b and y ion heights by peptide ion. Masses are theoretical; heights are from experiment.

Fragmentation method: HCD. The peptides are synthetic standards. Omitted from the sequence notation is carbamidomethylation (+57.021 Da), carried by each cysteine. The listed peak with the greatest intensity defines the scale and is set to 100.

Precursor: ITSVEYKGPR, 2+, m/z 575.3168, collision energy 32
175.12 4 y1
215.14 28 b2
272.17 4 y2
302.17 3 b3
310.68 3 y5^2+
329.19 28 y3
375.20 6 y6^2+
401.24 1 b4
424.73 15 y7^2+
457.29 16 y4
468.25 54 y8^2+
488.26 1 b9^2+
518.77 84 y9^2+
530.28 2 b5
620.35 36 y5
693.35 1 b6
749.39 59 y6
848.46 25 y7
935.49 100 y8
975.51 1 b9
1036.54 37 y9

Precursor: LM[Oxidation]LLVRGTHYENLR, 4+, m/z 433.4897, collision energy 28
175.12 7 y1
261.13 9 b2
288.20 3 y2
346.54 1 b9^3+
347.68 9 y5^2+
374.21 4 b3
400.25 1 b7^2+
402.25 18 y3
415.55 4 y10^3+
416.21 7 y6^2+
443.90 1 b11^3+
450.77 1 b8^2+
453.25 12 y11^3+
487.29 8 b4
490.94 100 y12^3+
495.24 3 y8^2+
519.30 29 b9^2+
531.29 26 y4
539.96 81 y13^3+
573.29 3 y9^2+
600.83 6 b10^2+
622.83 17 y10^2+
679.37 33 y11^2+
694.35 24 y5
722.37 1 b12^2+
735.91 8 y12^2+
831.41 1 y6
900.53 2 b8
989.48 1 y8

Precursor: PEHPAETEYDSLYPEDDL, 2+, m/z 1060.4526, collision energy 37
132.10 4 y1
227.10 58 b2
247.13 5 y2
364.16 19 b3
532.25 4 b5
585.24 3 b10^2+
588.25 100 y5
661.29 15 b6
751.31 10 y6
762.34 9 b7
891.38 17 b8
1054.45 5 b9
1169.47 16 b10
1256.51 13 b11
1369.59 11 b12
1532.65 11 b13

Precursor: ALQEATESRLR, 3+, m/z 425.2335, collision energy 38
175.12 94 y1
185.13 23 b2
266.17 56 y4^2+
288.20 17 y2
313.19 9 b3
330.69 13 y5^2+
381.22 36 y6^2+
416.74 100 y7^2+
481.26 98 y8^2+
531.34 14 y4
545.29 73 y9^2+
601.83 8 y10^2+
832.46 13 y7

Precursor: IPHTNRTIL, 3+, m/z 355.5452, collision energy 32
132.10 14 y1
211.14 2 b2
245.19 1 y2
282.15 1 b5^2+
348.20 15 b3
360.20 1 b6^2+
410.72 9 b7^2+
427.75 44 y7^2+
467.27 10 b8^2+
476.27 8 y8^2+
502.33 3 y4
616.38 21 y5
717.43 100 y6
820.44 2 b7
854.48 26 y7

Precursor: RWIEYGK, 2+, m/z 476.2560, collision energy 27
147.11 35 y1
204.13 48 y2
293.16 3 b4^2+
343.19 5 b2
367.20 52 y3
403.20 1 b6^2+
456.27 16 b3
496.24 9 y4
585.31 100 b4
609.32 3 y5
748.38 53 b5
795.40 6 y6
805.40 67 b6

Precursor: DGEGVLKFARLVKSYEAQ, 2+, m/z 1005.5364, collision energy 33
147.08 81 y1
173.06 16 b2
218.11 37 y2
302.10 22 b3
359.12 64 b4
458.19 55 b5
510.22 11 y4
571.27 18 b6
643.37 11 b12^2+
699.37 10 b7
707.41 28 b13^2+
725.35 41 y6
750.93 13 b14^2+
776.95 16 y13^2+
824.41 9 y7
826.48 10 y14^2+
832.46 34 b15^2+
846.44 15 b8
854.99 27 y15^2+
896.98 83 b16^2+
919.51 12 y16^2+
932.50 100 b17^2+
948.02 58 y17^2+
1073.57 10 b10
1093.60 9 y9
1164.64 17 y10
1285.73 32 b12
1311.71 36 y11
1413.82 20 b13
1439.80 24 y12